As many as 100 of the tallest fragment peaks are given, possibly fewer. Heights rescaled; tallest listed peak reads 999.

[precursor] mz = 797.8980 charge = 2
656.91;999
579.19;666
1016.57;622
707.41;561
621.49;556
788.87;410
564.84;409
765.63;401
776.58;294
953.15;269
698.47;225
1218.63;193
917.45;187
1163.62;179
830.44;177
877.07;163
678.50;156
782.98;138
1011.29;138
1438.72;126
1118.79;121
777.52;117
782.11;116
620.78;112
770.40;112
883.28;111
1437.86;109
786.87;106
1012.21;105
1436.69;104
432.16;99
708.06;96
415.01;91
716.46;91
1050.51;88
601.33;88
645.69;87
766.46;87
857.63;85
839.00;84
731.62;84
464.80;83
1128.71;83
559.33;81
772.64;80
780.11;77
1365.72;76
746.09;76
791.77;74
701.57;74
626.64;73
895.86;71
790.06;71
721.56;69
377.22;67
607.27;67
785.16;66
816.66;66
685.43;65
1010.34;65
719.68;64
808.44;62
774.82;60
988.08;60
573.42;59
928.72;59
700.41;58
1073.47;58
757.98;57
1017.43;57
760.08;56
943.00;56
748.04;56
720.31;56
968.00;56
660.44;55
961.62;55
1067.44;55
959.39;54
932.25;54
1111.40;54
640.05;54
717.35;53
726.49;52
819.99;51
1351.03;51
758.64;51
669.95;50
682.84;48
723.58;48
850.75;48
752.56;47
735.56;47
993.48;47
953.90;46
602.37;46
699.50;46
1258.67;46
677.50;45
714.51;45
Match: (+229.16)-FSDVSPMGLPC(+57.02)R (prob. 99%)
Modifications: a TMT 6/10/11-plex tag on the N-terminus and carbamidomethylation on C11 | Formula: C66[13C]4H112N17[15N]O20S2 | Backbone bonds with an ion: 7 of 11 | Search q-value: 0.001
Ions assigned: b1 = 377.22 | y3 = 432.16 | b3 = 579.19 | y5 = 602.37 | b4-H2O = 660.44 | b4 = 678.50 | y6-NH3 = 716.46 | y6-NH3 13C = 717.35 | b5 = 765.63 | b5 13C = 766.46 | precursor-H2O++ = 788.87 | y7 = 830.44 | y8 = 917.45 | b7 = 993.48 | y9 = 1016.57 | y9 13C = 1017.43 | b8 = 1050.51 | b9 = 1163.62 | y11 = 1218.63

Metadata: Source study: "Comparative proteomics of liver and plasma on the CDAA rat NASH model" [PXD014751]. The sample was taken from Rattus norvegicus. The sample: strain: Han Wistar (RjHan:WI); time: 12 weeks on diet; diet: CDAA and CSAA animals mixed in one TMT plex. Peptides were produced with trypsin as the protease. The measurements used Orbitrap Fusion Lumos as the mass spectrometer and CID for fragmentation. MS2 resolution: low (0.5 m/z tolerance).